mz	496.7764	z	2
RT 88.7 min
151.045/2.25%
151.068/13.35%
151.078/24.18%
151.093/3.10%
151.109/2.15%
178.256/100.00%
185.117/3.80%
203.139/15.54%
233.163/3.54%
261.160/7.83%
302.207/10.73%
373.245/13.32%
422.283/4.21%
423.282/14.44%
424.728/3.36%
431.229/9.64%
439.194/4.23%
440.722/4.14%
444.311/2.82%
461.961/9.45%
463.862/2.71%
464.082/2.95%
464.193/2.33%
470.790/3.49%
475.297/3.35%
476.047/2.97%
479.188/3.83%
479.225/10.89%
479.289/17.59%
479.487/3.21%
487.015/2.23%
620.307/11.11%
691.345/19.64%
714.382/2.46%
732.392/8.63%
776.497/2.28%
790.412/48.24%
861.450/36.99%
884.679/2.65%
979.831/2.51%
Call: FIPDFAVAI
Conf.: firm, 99%
Chemical formula: C50H73N9O12
Intensity explained: 40%
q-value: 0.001
Organism: Homo sapiens
Identified fragments: 203.14 y2, 233.16 a2, 261.16 b2, 302.21 y3, 373.25 y4, 620.31 b5, 691.35 b6, 714.38 y7-H2O, 732.39 y7, 790.41 b7, 861.45 b8

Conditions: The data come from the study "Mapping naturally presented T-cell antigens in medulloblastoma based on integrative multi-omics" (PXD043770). Species of origin: Homo sapiens. Conditions of this sample: material: brain tumor tissue; clinical group: medulloblastoma; extract: HLA class I immunoprecipitation (W6/32). A protease was not used on the sample before the peptides were measured. Acquired on Orbitrap Fusion Lumos with CID.